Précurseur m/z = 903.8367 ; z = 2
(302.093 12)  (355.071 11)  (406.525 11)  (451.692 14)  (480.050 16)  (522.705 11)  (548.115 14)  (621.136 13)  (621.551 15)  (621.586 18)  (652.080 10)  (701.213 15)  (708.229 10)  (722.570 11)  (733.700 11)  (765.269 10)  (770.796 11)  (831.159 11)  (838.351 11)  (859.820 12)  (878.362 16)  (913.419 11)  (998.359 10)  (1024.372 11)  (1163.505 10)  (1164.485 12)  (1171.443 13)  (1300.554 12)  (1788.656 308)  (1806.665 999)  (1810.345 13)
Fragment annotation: b(5) = 701.213, y(6) = 765.269, y(7) = 878.362, y(10) = 1163.505, b(9) = 1171.443, y(11) = 1300.554, prec = 1806.665
Suggested sequence: (+57.02)-EC(+57.02)C(+57.02)HGDLLEC(+57.02)ADDR (prob. 20%); alternatively E(+57.02)C(+57.02)C(+57.02)HGDLLEC(+57.02)ADDR (prob. 15%)
Positional isomers that this scan does not fully resolve.

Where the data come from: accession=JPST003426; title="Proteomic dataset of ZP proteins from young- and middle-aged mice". This sample is of Mus musculus origin. Sample details: material: zona pellucida from MII oocytes. Protease used: trypsin.